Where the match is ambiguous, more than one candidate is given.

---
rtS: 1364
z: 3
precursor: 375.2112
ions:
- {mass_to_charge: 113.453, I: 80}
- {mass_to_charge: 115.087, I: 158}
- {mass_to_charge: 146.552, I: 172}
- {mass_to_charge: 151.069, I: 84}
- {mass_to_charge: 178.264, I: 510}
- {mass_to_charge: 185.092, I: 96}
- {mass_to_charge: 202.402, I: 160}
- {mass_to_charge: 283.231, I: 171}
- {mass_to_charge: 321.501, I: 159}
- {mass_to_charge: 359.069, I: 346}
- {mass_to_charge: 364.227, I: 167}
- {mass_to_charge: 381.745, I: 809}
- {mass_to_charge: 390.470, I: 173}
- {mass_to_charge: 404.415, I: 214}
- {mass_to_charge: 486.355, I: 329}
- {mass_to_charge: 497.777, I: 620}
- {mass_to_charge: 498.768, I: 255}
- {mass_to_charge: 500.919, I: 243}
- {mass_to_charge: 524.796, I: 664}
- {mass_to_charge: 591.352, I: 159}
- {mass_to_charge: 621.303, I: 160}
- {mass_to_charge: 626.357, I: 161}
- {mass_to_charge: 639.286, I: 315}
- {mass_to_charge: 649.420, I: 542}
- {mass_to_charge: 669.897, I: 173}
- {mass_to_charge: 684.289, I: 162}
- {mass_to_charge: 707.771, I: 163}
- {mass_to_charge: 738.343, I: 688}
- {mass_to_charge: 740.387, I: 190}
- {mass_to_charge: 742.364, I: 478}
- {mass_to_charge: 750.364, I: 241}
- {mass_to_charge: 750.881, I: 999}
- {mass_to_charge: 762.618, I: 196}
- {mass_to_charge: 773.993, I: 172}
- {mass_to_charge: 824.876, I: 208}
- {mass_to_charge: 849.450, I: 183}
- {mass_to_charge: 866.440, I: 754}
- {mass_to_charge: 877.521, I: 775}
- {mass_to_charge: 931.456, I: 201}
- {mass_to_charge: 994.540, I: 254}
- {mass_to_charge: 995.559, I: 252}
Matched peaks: 381.745 y6^2 | 486.355 z4 | 649.420 z5 | 877.521 z7 | 639.286 c5 | 738.343 c6 | 866.440 c7 | 994.540 c8 | 497.777 c8^2
First choice: ETMPYVKKK
Certainty: 99%
PTMs: none; Molecular formula: C51H86N12O14S; Calculated mass: 1122.6107 Da; Bonds covered: 7 of 8; Organism: Homo sapiens

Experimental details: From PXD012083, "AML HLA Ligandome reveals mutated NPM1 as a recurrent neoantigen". This sample is of Homo sapiens origin. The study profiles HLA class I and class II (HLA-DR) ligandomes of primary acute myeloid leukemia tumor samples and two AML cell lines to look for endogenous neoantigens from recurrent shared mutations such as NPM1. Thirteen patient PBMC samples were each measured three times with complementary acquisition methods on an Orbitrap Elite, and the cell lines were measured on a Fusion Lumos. Conditions of this sample: clinical group: acute myeloid leukemia; extract: HLA-bound peptides (immunoprecipitation). No digest: the peptides were measured without adding a protease. Fragmented using EThcD.